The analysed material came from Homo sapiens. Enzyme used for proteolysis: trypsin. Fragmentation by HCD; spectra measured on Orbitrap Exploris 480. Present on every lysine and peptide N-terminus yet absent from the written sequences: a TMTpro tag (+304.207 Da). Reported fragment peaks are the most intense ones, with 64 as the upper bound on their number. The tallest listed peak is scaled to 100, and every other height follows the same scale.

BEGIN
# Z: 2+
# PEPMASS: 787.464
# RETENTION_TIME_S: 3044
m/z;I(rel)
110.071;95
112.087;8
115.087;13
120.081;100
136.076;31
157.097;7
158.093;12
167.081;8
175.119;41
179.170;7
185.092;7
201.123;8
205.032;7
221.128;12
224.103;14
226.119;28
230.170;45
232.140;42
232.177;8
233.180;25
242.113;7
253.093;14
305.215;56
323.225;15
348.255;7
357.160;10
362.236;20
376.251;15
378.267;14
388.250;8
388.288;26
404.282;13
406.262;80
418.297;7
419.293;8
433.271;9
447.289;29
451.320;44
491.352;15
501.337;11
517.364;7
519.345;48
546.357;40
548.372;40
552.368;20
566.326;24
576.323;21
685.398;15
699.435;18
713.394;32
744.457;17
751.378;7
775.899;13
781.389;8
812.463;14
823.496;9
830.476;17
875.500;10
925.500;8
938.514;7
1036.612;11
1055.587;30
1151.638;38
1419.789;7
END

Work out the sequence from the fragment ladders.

Precursor at m/z 787.464 and 2+, hence neutral mass 1572.913 Da.

y series from the C-terminal end, starting value H2O + H+ (19.018):
y1 451.320: +432.302 = K(+304.21)
y2 552.368: +101.048 = T
y3 699.435: +147.067 = F
y4 830.476: +131.041 = M
y6 1055.587: +225.111 = tentatively P + Q, order unknown
Spacing between the final y ion and MH+: 518.33 = tentatively L/I + T, after taking off the terminal +304.21, order unknown

b series (read from the N-terminus; start 1.007, a proton):
b1 406.262: +405.255 = T with the terminal +304.21
b2 519.345: +113.083 = L/I
b4 744.457: +225.112 = tentatively P + Q, order unknown
b5 875.500: +131.043 = M
MH+ less water exceeds the last b ion by 680.41, corresponding to a gap of unknown composition

Reading, N- to C-terminus: TL{225.112}MFTK (unresolved stretches are given as masses). L stands for leucine or isoleucine, which have the same mass.

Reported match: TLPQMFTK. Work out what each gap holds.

225.112 = PQ (calculated 225.111)
Peptide mass: 1572.919 Da (calculated).

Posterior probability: 99%
Assignments: imm(F) = 120.08; tag ion = 305.22; internal PQM = 357.16; a1+ = 378.27; b1+ = 406.26; y1+ = 451.32; a2+ = 491.35; b2-H2O+ = 501.34; b2+ = 519.35; y2+ = 552.37; y7-NH3++ = 576.32; y3+ = 699.44; b4+ = 744.46; y4-H2O+ = 812.46; y4+ = 830.48; b5+ = 875.50; y6+ = 1055.59; y7-NH3+ = 1151.64